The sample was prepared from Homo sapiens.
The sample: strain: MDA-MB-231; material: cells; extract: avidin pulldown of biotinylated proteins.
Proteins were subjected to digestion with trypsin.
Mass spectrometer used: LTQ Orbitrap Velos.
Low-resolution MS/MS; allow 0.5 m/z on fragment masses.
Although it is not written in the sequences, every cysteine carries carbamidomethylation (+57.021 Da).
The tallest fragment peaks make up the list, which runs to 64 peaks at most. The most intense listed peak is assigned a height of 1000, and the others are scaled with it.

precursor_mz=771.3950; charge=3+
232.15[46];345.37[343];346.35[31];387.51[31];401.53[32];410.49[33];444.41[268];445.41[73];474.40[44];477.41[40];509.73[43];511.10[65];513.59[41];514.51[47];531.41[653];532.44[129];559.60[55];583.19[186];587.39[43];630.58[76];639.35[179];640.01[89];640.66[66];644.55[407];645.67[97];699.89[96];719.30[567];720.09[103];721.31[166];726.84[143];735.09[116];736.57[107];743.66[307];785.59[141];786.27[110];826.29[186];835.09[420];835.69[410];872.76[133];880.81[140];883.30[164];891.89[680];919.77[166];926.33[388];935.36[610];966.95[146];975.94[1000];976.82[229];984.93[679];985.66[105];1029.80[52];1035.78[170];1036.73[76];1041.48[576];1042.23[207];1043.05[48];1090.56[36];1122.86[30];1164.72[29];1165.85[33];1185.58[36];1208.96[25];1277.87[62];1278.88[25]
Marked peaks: no assignments
Putative IDs: unidentified
Precursor neutral mass: 2311.163 Da